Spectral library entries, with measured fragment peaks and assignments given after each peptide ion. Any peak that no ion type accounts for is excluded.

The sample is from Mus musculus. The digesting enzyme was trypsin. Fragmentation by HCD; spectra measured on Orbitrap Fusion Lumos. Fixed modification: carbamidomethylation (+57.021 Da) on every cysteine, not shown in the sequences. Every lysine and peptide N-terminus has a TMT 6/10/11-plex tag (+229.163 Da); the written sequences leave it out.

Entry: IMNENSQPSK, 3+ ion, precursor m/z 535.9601
560.36/1.000 "y(3)"
463.31/0.458 "y(2)"
230.17/0.413 "cleaved tag"
717.38/0.408 "b(4)"
588.34/0.358 "b(3)"
376.28/0.322 "y(1)"
474.29/0.318 "b(2)"
343.25/0.285 "b(1)"
831.42/0.187 "b(5)"
280.68/0.142 "y(3) 2+"
689.38/0.131 "a(4)"
315.26/0.107 "a(1)"
671.39/0.099 "y(4)-NH3"
900.44/0.074 "b(6)-H2O"
918.45/0.054 "b(6)"
890.46/0.049 "a(6)"
216.10/0.047 "internal SQ"
446.30/0.040 "a(2)"
803.43/0.040 "p 2+"
202.08/0.038 "internal NS"
335.71/0.037 "y(4)-H2O 2+"
226.08/0.037 "internal NE-H2O"
542.35/0.032 "y(3)-H2O"
244.09/0.029 "internal NE"
445.30/0.028 "y(2)-H2O"
Probability: 99%

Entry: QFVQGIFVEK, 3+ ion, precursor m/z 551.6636
789.44/1.000 "b(5)"
505.32/0.916 "y(2)"
376.28/0.766 "y(1)"
751.45/0.589 "y(4)"
230.17/0.525 "cleaved tag"
505.29/0.369 "b(2)"
358.23/0.363 "b(1)"
604.36/0.334 "b(3)"
604.39/0.316 "y(3)"
732.42/0.275 "b(4)"
902.53/0.260 "b(6)"
120.08/0.225 "imm F"
874.54/0.107 "a(6)"
576.37/0.073 "a(3)"
Probability: 99%